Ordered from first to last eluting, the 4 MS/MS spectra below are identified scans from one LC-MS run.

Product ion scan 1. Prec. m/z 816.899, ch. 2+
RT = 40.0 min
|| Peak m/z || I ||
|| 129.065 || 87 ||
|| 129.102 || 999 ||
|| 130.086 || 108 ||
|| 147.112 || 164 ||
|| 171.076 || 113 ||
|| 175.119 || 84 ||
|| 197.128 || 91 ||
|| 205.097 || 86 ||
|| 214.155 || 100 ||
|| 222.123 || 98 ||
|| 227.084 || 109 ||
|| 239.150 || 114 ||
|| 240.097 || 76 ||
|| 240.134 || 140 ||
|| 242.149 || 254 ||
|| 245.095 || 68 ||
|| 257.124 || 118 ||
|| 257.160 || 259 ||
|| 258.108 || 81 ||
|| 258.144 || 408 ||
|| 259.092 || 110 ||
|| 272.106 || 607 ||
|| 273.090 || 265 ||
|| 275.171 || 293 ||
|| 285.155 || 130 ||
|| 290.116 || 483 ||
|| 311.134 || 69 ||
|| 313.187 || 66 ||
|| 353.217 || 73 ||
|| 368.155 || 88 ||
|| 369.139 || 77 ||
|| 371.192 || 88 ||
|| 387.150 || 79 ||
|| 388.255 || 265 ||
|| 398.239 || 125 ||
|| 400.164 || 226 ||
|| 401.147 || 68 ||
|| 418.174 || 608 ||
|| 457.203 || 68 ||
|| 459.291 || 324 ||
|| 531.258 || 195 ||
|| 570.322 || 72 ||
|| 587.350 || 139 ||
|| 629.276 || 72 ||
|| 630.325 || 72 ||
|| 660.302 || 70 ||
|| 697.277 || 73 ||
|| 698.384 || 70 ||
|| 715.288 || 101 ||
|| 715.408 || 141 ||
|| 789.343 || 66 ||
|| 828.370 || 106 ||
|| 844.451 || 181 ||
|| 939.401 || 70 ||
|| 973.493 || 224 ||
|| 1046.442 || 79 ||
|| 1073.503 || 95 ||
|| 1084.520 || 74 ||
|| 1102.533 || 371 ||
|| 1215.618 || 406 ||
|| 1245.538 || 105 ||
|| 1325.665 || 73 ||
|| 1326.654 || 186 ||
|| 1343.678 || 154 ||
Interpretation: C(+57.02)KQ(+0.98)LEEEQQALQK
Certainty: confident, 99%
Other contenders: none
Monoisotopic mass: 1631.7825 Da
Taxon: Homo sapiens
Residues the ladder does not order: C1-Q3
Labelled peaks: y(1)-H2O 129.102, y(1)-NH3 130.086, y(1) 147.112, int LQ-CO 214.155, int EQ-H2O 240.097, int LQ 242.149, int QQ 257.124, y(2)-H2O 257.160, int EQ 258.108, y(2)-NH3 258.144, int EE 259.092, b(2)-NH3 272.106, y(2) 275.171, int QAL 313.187, int EEQ-H2O 369.139, int EEQ 387.150, y(3) 388.255, b(3)-H2O 400.164, b(3)-NH3 401.147, b(3) 418.174, int EQQA 457.203, y(4) 459.291, b(4) 531.258, y(5)-NH3 570.322, y(5) 587.350, b(5) 660.302, y(6)-NH3 698.384, y(6) 715.408, b(6) 789.343, y(7) 844.451, y(8) 973.493, b(8) 1046.442, y(9)-H2O 1084.520, y(9) 1102.533, y(10) 1215.618, b(10) 1245.538, y(11)-H2O 1326.654

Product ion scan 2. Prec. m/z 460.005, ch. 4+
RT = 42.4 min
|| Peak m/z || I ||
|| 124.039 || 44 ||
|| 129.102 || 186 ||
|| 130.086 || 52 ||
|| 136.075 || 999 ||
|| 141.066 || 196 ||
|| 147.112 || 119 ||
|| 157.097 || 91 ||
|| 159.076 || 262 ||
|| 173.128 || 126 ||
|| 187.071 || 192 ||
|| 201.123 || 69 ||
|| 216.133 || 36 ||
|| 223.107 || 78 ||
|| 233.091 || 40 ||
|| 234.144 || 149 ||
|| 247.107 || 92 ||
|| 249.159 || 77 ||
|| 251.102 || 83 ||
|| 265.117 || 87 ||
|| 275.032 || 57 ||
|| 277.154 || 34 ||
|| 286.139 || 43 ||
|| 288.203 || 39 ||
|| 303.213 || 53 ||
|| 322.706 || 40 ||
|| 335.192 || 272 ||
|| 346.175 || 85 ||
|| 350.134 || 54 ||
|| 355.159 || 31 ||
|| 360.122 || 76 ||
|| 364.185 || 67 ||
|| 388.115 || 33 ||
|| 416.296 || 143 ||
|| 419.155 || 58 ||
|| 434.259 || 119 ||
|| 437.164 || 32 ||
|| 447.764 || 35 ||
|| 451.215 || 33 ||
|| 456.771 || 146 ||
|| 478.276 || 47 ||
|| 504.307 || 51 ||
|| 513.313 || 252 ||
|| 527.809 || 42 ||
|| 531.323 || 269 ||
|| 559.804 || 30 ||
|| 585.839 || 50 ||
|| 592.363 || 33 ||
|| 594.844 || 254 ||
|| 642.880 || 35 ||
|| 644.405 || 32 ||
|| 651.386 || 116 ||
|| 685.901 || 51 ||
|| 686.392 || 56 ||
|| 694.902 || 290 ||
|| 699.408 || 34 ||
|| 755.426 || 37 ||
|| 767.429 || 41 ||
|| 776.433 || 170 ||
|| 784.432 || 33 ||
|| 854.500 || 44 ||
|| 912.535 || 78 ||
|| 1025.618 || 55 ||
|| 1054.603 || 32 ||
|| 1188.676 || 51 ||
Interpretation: VGEYSLYIGRHKVTSK
Certainty: confident, 99%
Other contenders: none
Monoisotopic mass: 1835.9894 Da
Taxon: Homo sapiens
Residues the ladder does not order: V1-G2, G9-R10, H11-K12
Labelled peaks: a(2) 129.102, y(1)-NH3 130.086, imm Y 136.075, y(1) 147.112, b(2) 157.097, int GE-CO 159.076, int SL-CO 173.128, int GE 187.071, int SL 201.123, y(2)-H2O 216.133, int YS-CO 223.107, int YS-H2O 233.091, y(2) 234.144, int LY-CO 249.159, int YS 251.102, int LY 277.154, b(3) 286.139, y(3) 335.192, int YSL-H2O 346.175, int GEY 350.134, int YSL 364.185, y(4) 434.259, int GEYS 437.164, y(8)-H2O 2+ 447.764, y(8) 2+ 456.771, y(9)-H2O 2+ 504.307, y(9) 2+ 513.313, y(10)-H2O 2+ 585.839, y(10) 2+ 594.844, y(11) 2+ 651.386, y(12)-H2O 2+ 685.901, y(12)-NH3 2+ 686.392, y(12) 2+ 694.902, y(6) 699.408, y(13)-H2O 2+ 767.429, y(13) 2+ 776.433, y(8) 912.535, y(9) 1025.618, y(10) 1188.676

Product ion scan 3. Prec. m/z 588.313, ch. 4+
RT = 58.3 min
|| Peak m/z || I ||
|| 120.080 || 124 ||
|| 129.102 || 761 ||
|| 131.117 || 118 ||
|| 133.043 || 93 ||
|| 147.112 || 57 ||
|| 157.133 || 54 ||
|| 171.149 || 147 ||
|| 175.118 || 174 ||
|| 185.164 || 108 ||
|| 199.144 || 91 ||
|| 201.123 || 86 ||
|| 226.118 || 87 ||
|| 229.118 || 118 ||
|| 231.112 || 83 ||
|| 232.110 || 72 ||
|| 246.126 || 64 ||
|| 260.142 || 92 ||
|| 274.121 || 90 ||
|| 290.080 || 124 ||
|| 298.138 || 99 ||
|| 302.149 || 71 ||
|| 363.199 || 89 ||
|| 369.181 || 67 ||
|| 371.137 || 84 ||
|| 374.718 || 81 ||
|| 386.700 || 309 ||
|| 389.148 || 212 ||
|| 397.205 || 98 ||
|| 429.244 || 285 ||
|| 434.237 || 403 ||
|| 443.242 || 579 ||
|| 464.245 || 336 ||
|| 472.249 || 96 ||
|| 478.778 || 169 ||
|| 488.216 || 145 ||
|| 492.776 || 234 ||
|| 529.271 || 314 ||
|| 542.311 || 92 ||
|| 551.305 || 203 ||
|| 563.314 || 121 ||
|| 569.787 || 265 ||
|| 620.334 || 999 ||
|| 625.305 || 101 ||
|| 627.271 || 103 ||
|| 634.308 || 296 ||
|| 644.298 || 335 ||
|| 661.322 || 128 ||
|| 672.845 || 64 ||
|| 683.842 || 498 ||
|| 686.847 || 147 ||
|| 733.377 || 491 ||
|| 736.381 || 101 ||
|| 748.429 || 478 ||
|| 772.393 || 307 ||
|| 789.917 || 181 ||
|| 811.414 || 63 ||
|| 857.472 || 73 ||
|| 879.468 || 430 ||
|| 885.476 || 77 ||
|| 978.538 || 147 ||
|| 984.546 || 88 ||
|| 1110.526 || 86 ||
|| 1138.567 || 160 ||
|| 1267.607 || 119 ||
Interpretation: KREDDKLVVEC(+57.02)VMKGVTSTR
Certainty: confident, 99%
Other contenders: none
Monoisotopic mass: 2349.2145 Da
Taxon: Homo sapiens
Residues the ladder does not order: K1-D4, S18-T19
Labelled peaks: imm C(cam) 133.043, int VV-CO 171.149, y(1) 175.118, int VV 199.144, int VT 201.123, int VE 229.118, int MK 260.142, int EC(+57.02) 290.080, y(3) 363.199, int VEC(+57.02)-H2O 371.137, y(7) 2+ 374.718, b(6) 2+ 386.700, int VEC(+57.02) 389.148, b(7)-H2O 2+ 434.237, b(7) 2+ 443.242, y(4) 464.245, int VVEC(+57.02) 488.216, b(8) 2+ 492.776, b(4) 529.271, b(9) 2+ 542.311, y(5) 563.314, y(10) 2+ 569.787, y(6) 620.334, y(11)-H2O 2+ 625.305, b(5)-NH3 627.271, y(11) 2+ 634.308, b(5) 644.298, y(12) 2+ 683.842, b(11) 2+ 686.847, y(13) 2+ 733.377, b(12) 2+ 736.381, y(7) 748.429, b(6) 772.393, y(14) 2+ 789.917, y(8) 879.468, b(7) 885.476, y(9) 978.538, b(8) 984.546, y(10) 1138.567, y(11) 1267.607

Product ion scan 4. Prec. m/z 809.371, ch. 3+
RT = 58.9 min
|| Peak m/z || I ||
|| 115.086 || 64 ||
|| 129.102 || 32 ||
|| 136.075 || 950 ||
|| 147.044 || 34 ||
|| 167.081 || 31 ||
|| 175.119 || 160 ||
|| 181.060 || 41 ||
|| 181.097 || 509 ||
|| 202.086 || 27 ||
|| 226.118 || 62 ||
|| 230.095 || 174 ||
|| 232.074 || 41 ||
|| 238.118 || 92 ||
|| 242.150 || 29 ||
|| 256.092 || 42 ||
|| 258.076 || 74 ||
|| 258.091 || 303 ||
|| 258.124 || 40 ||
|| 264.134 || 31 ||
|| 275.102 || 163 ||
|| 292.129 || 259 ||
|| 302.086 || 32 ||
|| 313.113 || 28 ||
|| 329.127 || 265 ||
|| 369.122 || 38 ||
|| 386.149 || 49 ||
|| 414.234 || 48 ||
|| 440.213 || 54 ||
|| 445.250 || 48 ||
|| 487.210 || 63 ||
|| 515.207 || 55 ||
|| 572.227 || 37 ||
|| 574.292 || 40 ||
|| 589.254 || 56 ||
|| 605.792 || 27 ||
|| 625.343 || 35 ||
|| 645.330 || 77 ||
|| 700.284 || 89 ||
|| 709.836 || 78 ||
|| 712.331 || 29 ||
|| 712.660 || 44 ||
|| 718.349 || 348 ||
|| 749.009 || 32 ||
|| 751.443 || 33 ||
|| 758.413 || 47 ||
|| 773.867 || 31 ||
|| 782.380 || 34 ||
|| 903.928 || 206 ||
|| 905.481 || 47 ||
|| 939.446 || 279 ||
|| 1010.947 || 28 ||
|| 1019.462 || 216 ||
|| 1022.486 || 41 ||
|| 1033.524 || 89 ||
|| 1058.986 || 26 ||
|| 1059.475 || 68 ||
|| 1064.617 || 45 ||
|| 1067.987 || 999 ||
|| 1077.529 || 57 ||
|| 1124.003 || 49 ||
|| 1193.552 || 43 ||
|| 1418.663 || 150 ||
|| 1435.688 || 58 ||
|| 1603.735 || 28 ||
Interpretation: YQPC(+57.02)AWGQPQC(+57.02)PQSIMYRR
Certainty: probable, 90%
Other contenders: none
Monoisotopic mass: 2425.0878 Da
Taxon: Homo sapiens
Residues the ladder does not order: Y1-Q2, W6-G7, P9-Q10, C11-R18
Labelled peaks: imm Y 136.075, y(1) 175.119, int QP 226.118, int PC(+57.02)-CO 230.095, int C(+57.02)A 232.074, int PC(+57.02) 258.091, int AW 258.124, a(2) 264.134, b(2)-NH3 275.102, b(2) 292.129, int PC(+57.02)A 329.127, int QPC(+57.02) 386.149, int PC(+57.02)AW 515.207, int PC(+57.02)AWG 572.227, y(9) 2+ 605.792, int PC(+57.02)AWGQ 700.284, y(11)-NH3 2+ 709.836, y(17) 3+ 712.331, y(17) 3+ iso1 712.660, y(11) 2+ 718.349, y(12)-NH3 2+ 773.867, y(12) 2+ 782.380, y(14) 2+ 903.928, y(15) 2+ 939.446, y(16)-NH3 2+ 1010.947, y(16) 2+ 1019.462, y(8)-NH3 1033.524, y(17)-H2O 2+ 1058.986, y(17)-NH3 2+ 1059.475, y(17) 2+ 1067.987, y(9)-NH3 1193.552, y(11)-NH3 1418.663, y(11) 1435.688, y(13)-NH3 1603.735

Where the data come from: The sample was obtained from Homo sapiens. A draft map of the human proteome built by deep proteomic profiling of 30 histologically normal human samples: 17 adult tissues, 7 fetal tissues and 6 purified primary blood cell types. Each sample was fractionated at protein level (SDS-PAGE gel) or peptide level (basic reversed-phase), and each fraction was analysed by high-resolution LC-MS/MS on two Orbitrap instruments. Recorded for this sample: clinical group: histologically normal; time: adult; material: gallbladder; extract: basic reversed-phase peptide fractionation; method: basic reversed-phase fractionation, LTQ Orbitrap Elite; fraction: 16. Digested with trypsin. The data were collected using HCD fragmentation.